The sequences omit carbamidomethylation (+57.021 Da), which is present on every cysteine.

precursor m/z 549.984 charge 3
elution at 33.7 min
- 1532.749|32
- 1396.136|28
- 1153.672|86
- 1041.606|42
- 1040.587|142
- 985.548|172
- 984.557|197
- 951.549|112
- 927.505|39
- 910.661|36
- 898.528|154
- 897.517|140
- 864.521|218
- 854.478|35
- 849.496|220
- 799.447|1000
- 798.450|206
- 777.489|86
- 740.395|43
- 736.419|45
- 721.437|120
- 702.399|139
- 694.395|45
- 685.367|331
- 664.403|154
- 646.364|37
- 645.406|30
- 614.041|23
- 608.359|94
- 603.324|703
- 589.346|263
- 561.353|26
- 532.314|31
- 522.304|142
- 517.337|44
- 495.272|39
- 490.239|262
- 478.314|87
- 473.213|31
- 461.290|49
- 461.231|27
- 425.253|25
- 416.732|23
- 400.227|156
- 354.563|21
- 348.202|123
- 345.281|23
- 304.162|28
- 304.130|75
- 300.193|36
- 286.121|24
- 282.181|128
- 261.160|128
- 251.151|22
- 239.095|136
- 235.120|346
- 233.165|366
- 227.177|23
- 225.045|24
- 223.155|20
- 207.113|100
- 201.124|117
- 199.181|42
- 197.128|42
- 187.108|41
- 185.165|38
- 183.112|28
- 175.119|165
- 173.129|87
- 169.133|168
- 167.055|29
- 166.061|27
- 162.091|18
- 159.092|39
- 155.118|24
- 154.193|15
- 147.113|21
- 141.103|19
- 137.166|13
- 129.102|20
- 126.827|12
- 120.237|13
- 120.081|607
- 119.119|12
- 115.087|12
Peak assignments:
y1 +R	175.119
y2 +E	304.162
y3 +W	490.239
y4 +L	603.324
y5 +V	702.399
y6 +P	799.447
y6^2	400.227
y7 +Q	927.505
y8 +L	1040.587
y9 +L	1153.672
y11^2 +PH	694.395
b2 +LF	261.160
b4 +PH	495.272
b5 +L	608.359
b6 +L	721.437
b7 +Q	849.496
b7^2	425.253
y3-NH3	473.213
y5-NH3	685.367
a2	233.165
internal PV-CO	169.133
internal PV	197.128
internal LL-CO	199.181
internal HL-CO	223.155
internal LL	227.177
internal PH	235.120
internal HL	251.151
internal PHL	348.202
internal PHLL	461.290
internal PHLLQ	589.346
Imm-F	120.081
Imm-W	159.092
Proposed sequence: LFPHLLQPVLWER (prob. 99%)
Share of listed intensity explained: 64%; Bond coverage: 10 of 12; Residues whose order the peaks leave open: L1-F2, P3-H4

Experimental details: The sample derives from Homo sapiens. Experimental condition: run type: fraction series; strain: MHCC97H; material: cells; health: hepatocellular carcinoma; method: Q Exactive, data-dependent LC-MS/MS; fraction: fraction 22. Fragment ions were generated by HCD.